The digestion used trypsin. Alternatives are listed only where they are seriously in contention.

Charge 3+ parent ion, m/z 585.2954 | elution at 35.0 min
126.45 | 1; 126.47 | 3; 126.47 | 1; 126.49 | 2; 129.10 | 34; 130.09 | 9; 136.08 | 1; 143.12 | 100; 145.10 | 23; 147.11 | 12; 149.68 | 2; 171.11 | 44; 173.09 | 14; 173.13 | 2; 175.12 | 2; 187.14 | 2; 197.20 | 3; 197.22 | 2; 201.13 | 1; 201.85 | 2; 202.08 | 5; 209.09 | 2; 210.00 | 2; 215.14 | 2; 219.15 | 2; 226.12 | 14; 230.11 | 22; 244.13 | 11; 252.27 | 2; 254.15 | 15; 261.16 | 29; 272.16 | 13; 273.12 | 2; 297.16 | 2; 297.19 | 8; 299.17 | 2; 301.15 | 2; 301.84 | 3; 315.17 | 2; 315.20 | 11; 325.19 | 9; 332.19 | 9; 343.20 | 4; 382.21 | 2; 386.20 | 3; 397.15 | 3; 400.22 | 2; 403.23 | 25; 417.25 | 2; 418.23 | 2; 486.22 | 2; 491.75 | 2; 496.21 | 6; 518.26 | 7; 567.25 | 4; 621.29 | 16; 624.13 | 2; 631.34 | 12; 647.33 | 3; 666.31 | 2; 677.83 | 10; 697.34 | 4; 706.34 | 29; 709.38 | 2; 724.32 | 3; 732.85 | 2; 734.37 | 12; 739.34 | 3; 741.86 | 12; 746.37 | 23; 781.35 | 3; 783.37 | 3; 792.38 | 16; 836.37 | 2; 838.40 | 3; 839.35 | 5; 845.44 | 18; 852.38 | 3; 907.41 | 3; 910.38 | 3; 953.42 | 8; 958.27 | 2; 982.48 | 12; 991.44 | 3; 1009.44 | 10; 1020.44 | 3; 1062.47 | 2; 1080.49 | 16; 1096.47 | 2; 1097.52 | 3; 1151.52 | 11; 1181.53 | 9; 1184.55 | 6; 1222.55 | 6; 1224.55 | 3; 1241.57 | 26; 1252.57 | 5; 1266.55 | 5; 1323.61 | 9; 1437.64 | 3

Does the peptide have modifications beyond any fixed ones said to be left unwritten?
No reportable modification.

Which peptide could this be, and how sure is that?
- AVTAGIGSDHVDLDAANK - 99%

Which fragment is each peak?
129.10 is y1-H2O | 130.09 is y1-NH3 | 143.12 is a2 | 145.10 is internal TA-CO | 147.11 is y1 | 171.11 is b2 | 173.09 is internal TA | 230.11 is internal TAG | 244.13 is y2-NH3 | 254.15 is b3-H2O | 261.16 is y2 | 272.16 is b3 | 299.17 is internal AGIG | 315.17 is y3-NH3 | 315.20 is a4 | 325.19 is b4-H2O | 332.19 is y3 | 343.20 is b4 | 382.21 is b5-H2O | 386.20 is y4-NH3 | 397.15 is internal GSDH | 400.22 is b5 | 403.23 is y4 | 491.75 is y9 2+ | 518.26 is y5 | 621.29 is y12 2+ | 631.34 is y6 | 677.83 is y13 2+ | 697.34 is y14-H2O 2+ | 706.34 is y14 2+ | 732.85 is y15-H2O 2+ | 741.86 is y15 2+ | 746.37 is y7 | 783.37 is y16-H2O 2+ | 792.38 is y16 2+ | 845.44 is y8 | 982.48 is y9 | 1080.49 is y10-NH3 | 1097.52 is y10 | 1184.55 is y11 | 1224.55 is y12-NH3 | 1241.57 is y12

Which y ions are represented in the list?
y1, y2, y3, y4, y5, y6, y7, y8, y9, y10, y11, y12, y13, y14, y15 and y16.

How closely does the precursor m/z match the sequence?
Referenced to the computed m/z of 585.2954, the error is +0.1 ppm.

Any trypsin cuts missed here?
It has none.